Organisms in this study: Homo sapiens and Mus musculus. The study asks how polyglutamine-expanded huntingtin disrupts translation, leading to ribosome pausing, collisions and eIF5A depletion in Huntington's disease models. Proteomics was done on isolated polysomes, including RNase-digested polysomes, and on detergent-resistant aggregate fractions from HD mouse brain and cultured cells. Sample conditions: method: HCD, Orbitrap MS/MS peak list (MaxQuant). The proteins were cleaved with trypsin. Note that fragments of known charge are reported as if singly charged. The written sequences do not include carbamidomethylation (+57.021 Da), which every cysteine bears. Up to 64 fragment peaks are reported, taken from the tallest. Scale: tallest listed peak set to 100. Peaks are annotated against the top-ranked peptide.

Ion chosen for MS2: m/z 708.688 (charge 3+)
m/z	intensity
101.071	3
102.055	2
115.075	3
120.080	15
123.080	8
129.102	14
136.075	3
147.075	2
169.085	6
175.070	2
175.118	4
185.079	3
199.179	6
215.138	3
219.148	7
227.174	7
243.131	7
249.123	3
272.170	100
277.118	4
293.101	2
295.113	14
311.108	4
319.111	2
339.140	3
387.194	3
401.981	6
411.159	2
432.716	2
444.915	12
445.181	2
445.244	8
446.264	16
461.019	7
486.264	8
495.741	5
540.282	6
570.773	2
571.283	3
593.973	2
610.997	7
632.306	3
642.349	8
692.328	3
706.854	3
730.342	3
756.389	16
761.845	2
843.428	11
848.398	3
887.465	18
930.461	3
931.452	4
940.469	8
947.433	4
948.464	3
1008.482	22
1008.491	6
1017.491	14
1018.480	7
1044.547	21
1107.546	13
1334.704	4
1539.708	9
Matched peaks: 175.118 (y1 +R); 272.170 (y2 +P); 387.194 (y3 +D); 486.264 (y4 +V); 642.349 (y6 +GV); 756.389 (y7 +N); 843.428 (y8 +S); 930.461 (y9 +S); 1017.491 (y10 +S); 432.716 (b7(2+)); 1008.491 (b9 +SG); 1107.546 (b10 +V); 1539.708 (b15); 887.465 (b8-CH4SO); 495.741 (b9-H2O(2+)); 632.306 (b12-H2O(2+)); 761.845 (b15-NH3(2+)); 219.148 (a2); 147.075 (SS-CO internal); 175.070 (SS internal); 120.080 (immonium F)
Sequence: FVTRVNM[Oxidation]SGVSSSNGVVDPR (0.99)
Modifications: oxidation on M7
Elemental formula: C88H146N28O31S
Theoretical neutral mass: 2123.0430 Da
Observed mass: 2123.042 Da
Stretches of unproven order: F1-M7, S8-G9